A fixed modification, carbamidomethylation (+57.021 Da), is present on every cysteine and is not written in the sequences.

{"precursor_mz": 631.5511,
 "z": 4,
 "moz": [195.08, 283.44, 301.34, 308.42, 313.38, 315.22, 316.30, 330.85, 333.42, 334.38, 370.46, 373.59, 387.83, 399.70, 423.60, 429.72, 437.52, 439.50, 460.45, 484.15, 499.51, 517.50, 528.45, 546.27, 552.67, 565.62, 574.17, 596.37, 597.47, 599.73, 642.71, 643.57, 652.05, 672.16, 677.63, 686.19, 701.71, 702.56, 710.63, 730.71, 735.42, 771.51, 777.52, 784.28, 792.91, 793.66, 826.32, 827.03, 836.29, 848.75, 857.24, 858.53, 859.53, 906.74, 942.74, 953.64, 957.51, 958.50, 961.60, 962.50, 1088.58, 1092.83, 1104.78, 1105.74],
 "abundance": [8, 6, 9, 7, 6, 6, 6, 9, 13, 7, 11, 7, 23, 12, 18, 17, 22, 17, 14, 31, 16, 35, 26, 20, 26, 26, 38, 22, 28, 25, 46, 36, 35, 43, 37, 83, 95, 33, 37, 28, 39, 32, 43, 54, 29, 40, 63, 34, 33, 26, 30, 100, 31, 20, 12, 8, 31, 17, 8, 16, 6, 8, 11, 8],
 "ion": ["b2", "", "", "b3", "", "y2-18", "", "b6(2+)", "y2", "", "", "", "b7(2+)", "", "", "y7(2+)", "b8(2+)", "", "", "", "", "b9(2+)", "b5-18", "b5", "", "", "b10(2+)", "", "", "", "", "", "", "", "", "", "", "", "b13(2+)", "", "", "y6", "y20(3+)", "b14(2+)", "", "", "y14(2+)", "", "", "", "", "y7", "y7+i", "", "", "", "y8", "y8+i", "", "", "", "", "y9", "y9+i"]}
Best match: GHLTHNNVCLSSVFVSEDGHWK
Match confidence: 0.99
Modified residues: only the fixed ones | Formula: C110H163N33O34S | Backbone bonds with an ion: 13 of 21 | Source protein: Protein-associating with the carboxyl-terminal domain of ezrin (SCYL3, Q8IZE3) | Neutral mass: 2522.175 Da | Stretches of unproven order: G1-H2, T4-H5, S11-V13, E17-H20, W21-K22

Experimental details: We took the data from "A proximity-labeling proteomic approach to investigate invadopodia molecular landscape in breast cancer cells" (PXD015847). The sample derives from Homo sapiens. BioID proximity biotinylation was used to map the in-cell neighbours of the invadopodia protein Tks5 in MDA-MB-231 breast cancer cells seeded on gelatin. Biotinylated proteins captured from cells expressing full-length Tks5-BirA*, PX-domain-deleted Tks5-BirA* (short form, not localized to invadopodia) or BirA* alone were compared by label-free quantification, with biological duplicates each injected three times. The sample: strain: MDA-MB-231; material: cells; extract: avidin pulldown of biotinylated proteins. Digestion protease: trypsin. What were the spectra measured on? LTQ Orbitrap Velos. Fragment m/z values are accurate only to about 0.5.